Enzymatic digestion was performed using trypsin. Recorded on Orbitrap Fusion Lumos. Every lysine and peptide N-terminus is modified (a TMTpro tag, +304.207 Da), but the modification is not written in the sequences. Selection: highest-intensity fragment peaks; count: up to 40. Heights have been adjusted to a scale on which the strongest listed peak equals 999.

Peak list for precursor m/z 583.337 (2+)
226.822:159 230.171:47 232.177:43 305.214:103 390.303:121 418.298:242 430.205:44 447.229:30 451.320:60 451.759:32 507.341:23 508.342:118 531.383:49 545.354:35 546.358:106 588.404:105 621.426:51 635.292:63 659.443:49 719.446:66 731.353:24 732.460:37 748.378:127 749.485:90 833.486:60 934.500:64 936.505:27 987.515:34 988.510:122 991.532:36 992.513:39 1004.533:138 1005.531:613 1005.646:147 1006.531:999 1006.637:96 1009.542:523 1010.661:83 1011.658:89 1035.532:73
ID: ILGMNSAR - 99%
Modifications: only the fixed ones
Chemical formula: C43[13C]7H89N13[15N]2O14S
Monoisotopic mass: 1164.6610 Da
Share of listed intensity explained: 21%
Cleavages seen: 5 of 7
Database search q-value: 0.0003
Neutral mass: 1164.659 Da
Residues the ladder does not order: S6-R8
Fragment annotation: intact tag = 305.21; a1+ = 390.30; b1+ = 418.30; y4-NH3+ = 430.21; y4+ = 447.23; b2+ = 531.38; b3+ = 588.40; y6+ = 635.29; b4+ = 719.45; y7-NH3+ = 731.35; y7+ = 748.38; b5+ = 833.49